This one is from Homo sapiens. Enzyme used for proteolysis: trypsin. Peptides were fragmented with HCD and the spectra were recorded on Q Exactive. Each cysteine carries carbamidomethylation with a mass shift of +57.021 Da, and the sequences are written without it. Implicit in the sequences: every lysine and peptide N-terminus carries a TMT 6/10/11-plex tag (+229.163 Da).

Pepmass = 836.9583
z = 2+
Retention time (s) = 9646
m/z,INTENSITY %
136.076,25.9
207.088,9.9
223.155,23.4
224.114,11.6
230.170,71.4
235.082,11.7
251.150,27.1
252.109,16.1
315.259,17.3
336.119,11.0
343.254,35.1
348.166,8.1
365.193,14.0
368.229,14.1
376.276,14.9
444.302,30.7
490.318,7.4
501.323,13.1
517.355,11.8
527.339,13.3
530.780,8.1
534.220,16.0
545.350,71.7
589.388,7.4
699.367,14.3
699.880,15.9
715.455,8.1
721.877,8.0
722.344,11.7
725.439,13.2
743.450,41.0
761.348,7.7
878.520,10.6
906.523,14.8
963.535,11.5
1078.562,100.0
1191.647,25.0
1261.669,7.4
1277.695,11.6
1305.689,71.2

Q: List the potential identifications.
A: LTTPTYGDLNHLV (99%)

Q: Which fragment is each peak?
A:
ion	m/z
immonium Y	136.076
HL-CO internal	223.155
NH-CO internal	224.114
tag ion	230.170
HL internal	251.150
NH internal	252.109
a1	315.259
YGD internal	336.119
b1	343.254
LNH internal	365.193
y3	368.229
b2	444.302
a3	517.355
b3-H2O	527.339
PTYGD internal	534.220
b3	545.350
a5	715.455
b11^2+	721.877
b5-H2O	725.439
b5	743.450
b7	963.535
b8	1078.562
b9	1191.647
a10	1277.695
b10	1305.689